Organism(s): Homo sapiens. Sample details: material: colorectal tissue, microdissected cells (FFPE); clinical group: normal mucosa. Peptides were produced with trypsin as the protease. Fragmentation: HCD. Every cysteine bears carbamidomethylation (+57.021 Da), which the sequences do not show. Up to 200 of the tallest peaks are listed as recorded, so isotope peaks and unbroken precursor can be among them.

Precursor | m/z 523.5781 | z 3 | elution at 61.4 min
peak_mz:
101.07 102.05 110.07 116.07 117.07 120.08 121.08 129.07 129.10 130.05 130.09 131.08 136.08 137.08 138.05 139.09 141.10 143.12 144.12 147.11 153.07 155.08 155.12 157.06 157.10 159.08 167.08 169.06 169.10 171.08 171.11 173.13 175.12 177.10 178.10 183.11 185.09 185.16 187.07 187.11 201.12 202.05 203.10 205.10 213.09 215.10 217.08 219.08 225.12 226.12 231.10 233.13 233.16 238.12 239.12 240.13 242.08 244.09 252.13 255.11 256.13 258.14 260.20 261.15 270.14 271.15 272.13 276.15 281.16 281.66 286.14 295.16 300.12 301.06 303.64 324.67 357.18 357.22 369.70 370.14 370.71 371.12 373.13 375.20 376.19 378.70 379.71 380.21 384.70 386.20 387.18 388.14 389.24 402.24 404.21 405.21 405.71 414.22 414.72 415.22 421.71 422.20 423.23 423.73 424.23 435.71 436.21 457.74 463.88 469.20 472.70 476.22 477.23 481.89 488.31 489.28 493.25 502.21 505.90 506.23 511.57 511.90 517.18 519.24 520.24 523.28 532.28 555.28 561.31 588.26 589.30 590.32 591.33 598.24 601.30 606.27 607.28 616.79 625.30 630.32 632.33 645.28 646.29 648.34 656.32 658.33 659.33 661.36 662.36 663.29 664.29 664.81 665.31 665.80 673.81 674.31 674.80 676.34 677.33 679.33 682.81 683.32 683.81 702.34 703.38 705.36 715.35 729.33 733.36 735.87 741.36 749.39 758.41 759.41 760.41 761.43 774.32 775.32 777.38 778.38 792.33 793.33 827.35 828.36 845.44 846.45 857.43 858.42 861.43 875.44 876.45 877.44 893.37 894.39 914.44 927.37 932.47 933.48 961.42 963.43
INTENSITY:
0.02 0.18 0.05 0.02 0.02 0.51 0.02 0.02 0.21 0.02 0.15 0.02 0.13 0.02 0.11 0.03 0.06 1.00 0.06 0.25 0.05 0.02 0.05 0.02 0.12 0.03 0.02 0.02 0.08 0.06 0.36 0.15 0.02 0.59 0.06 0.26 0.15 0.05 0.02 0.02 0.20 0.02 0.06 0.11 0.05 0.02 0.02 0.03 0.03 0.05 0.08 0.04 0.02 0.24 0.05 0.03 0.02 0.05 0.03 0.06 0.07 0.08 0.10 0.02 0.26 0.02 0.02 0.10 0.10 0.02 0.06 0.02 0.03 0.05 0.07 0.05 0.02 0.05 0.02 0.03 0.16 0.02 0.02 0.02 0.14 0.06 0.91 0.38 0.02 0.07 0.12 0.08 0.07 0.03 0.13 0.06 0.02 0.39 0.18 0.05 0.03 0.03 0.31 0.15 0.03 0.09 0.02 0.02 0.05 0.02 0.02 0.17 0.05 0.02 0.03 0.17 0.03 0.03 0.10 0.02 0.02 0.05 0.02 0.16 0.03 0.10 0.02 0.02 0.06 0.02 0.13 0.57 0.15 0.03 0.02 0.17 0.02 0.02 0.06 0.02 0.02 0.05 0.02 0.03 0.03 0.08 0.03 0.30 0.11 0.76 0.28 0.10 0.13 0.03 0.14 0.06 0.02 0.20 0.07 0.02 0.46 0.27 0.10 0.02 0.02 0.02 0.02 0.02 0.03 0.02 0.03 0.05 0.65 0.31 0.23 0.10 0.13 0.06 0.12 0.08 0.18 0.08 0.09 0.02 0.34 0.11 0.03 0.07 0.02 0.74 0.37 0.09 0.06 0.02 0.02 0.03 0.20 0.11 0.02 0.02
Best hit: GFDRLSTEGSDQEK
Reliability: 99%
Alternatives: nothing close
Molecular formula: C64H101N19O27
Error: +0.7 ppm
Organism: Homo sapiens
Measured neutral mass: 1567.712 Da
Stretches of unproven order: G1-F2
Peak labels: 101.07 (Imm-Q); 102.05 (Imm-E); 120.08 (Imm-F); 121.08 (Imm-F 13C); 129.10 (y1-H2O); 130.09 (y1-NH3); 147.11 (y1); 177.10 (a2); 178.10 (a2 13C); 205.10 (b2); 258.14 (y2-H2O); 276.15 (y2); 295.16 (b5 2+); 303.64 (y5 2+); 357.22 (internal RLS); 373.13 (internal DQE); 386.20 (y3-H2O); 387.18 (y3-NH3); 388.14 (internal GSDQ); 404.21 (y3); 405.21 (y3 13C); 476.22 (b4); 477.23 (b4 13C); 502.21 (y4-NH3); 519.24 (y4); 520.24 (y4 13C); 561.31 (a5); 588.26 (y5-H2O); 589.30 (b5); 606.27 (y5); 607.28 (y5 13C); 616.79 (y11-NH3 2+); 625.30 (y11 2+); 645.28 (y6-H2O); 646.29 (y6-H2O 13C); 648.34 (a6); 658.33 (b6-H2O); 659.33 (b6-H2O 13C); 663.29 (y6); 664.29 (y6 13C); 673.81 (y12-H2O 2+); 674.31 (y12-H2O 2+ 13C); 676.34 (b6); 682.81 (y12 2+); 683.32 (y12 2+ 13C); 683.81 (y12 2+ 13C2); 749.39 (a7); 774.32 (y7-H2O); 775.32 (y7-H2O 13C); 777.38 (b7); 778.38 (b7 13C); 792.33 (y7); 793.33 (y7 13C); 893.37 (y8)